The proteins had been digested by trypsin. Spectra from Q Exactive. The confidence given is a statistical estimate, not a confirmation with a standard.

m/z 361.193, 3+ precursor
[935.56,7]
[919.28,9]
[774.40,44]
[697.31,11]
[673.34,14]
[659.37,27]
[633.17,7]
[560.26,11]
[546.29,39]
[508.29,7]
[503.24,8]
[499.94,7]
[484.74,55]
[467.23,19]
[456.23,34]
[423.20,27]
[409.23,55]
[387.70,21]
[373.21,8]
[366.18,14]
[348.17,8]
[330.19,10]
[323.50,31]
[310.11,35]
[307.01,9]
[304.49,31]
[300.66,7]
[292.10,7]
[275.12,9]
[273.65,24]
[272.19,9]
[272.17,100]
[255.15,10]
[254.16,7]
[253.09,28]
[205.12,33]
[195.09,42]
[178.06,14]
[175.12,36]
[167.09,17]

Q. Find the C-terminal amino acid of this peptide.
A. R (arginine).

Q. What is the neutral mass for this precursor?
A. A neutral mass of 1080.557 Da follows from (m/z − 1.00728) × 3.

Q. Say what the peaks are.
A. 167.09 -> internal-GH-CO, 175.12 -> y1, 195.09 -> internal-GH, 205.12 -> y3++, 253.09 -> internal-HD, 254.16 -> y2-H2O, 255.15 -> y2-NH3, 272.17 -> y2, 273.65 -> y4++, 275.12 -> internal-HH, 304.49 -> y7+++, 310.11 -> internal-GHD, 323.50 -> y8+++, 330.19 -> y5++, 366.18 -> internal-HDI, 387.70 -> y6++, 409.23 -> y3, 423.20 -> b4, 456.23 -> y7++, 484.74 -> y8++, 503.24 -> internal-HDIH, 546.29 -> y4, 659.37 -> y5, 673.34 -> b6, 774.40 -> y6

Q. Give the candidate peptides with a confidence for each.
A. {"LGHDIHHPR": "almost certain, 99%"}